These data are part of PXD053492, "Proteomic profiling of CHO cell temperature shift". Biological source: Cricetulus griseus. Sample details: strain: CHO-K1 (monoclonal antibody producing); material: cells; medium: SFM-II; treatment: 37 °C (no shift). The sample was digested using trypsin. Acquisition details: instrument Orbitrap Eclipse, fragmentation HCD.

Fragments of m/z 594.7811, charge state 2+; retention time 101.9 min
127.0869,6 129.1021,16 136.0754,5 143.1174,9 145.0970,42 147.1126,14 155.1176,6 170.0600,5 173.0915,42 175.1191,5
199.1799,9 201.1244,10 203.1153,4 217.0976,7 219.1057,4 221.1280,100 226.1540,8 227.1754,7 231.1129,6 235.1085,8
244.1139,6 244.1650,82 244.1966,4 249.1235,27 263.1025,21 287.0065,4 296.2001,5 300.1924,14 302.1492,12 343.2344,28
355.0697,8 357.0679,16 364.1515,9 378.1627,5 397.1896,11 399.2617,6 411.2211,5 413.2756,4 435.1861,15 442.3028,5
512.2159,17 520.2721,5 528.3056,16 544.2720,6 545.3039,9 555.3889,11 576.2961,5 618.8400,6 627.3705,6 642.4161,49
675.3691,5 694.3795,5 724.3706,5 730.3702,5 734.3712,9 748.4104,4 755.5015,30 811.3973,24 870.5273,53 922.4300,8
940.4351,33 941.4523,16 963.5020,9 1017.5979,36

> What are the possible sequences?
* TFESLVDFCK	secure, 99%

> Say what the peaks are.
129.1021 is y1-H2O, 147.1126 is y1, 221.1280 is a2, 231.1129 is b2-H2O, 249.1235 is b2, 300.1924 is int. SLV, 364.1515 is int. FES, 378.1627 is b3, 397.1896 is y3, 512.2159 is y4, 724.3706 is y6, 811.3973 is y7, 922.4300 is y8-H2O, 940.4351 is y8

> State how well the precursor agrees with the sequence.
By calculation the m/z is 594.7839, which means an error of -4.7 ppm.

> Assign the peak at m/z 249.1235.
Peak at m/z 249.1235, assigned b2: the first 2 residues (TF), charge 1+.

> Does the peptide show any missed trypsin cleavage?
There are none.